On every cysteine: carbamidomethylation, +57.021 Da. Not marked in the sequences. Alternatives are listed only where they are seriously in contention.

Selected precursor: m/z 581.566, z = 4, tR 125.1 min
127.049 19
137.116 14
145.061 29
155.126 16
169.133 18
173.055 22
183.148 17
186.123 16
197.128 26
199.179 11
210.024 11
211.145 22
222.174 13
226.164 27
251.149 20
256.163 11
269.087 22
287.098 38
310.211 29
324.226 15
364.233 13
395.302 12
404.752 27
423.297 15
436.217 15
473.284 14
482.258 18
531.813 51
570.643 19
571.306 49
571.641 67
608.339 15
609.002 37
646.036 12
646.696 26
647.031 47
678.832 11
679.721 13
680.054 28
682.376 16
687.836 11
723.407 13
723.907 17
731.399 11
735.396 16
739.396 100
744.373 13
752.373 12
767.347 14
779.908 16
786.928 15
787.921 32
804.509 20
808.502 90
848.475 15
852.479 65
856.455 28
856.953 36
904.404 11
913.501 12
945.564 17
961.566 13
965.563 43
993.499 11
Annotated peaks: 808.502 -> y8, 571.641 -> y15^3+ 13C, 571.306 -> y15^3+, 647.031 -> y17^3+ 13C, 287.098 -> b3, 609.002 -> y16^3+, 856.953 -> y15^2+ 13C, 787.921 -> y14^2+, 145.061 -> a2, 856.455 -> y15^2+, 680.054 -> y18^3+ 13C, 226.164 -> y2, 404.752 -> y8^2+, 646.696 -> y17^3+, 173.055 -> b2, 269.087 -> b3-18, 723.907 -> y13^2+ 13C, 945.564 -> y9, 155.126 -> y1, 137.116 -> y1-18, 473.284 -> y9^2+, 679.721 -> y18^3+, 364.233 -> int. LLH, 723.407 -> y13^2+
Best candidate: DGNVLLHEMQIQHPTASLIAK[Label:13C(6)15N(2)]
Reliability: 0.65
Also possible: DGNVLLHEMQIQHPTASIIAK[Label:13C(6)15N(2)], probability 0.20
Precursor neutral mass: 2322.235 Da

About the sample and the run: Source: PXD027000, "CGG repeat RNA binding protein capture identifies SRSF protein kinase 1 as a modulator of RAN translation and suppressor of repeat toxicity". This one is from Homo sapiens. The study captures proteins bound to CGG repeat RNA inside cells to find regulators of repeat-associated non-AUG (RAN) translation in FXTAS. HEK293T cells were SILAC-labelled, with light cells expressing a PP7-tagged AUG-nLuc control RNA, medium cells a CGG100 repeat RNA and heavy cells a GGGGCC70 repeat RNA. Tagged RNAs were pulled down via FLAG-tagged PP7 coat protein under basal conditions or after thapsigargin-induced stress, in two independent experiments. Sample conditions: strain: HEK293T; material: cells; extract: FLAG pull-down of PP7-tagged RNA. Digestion protease: trypsin. MS/MS on Orbitrap Fusion, fragmentation by HCD.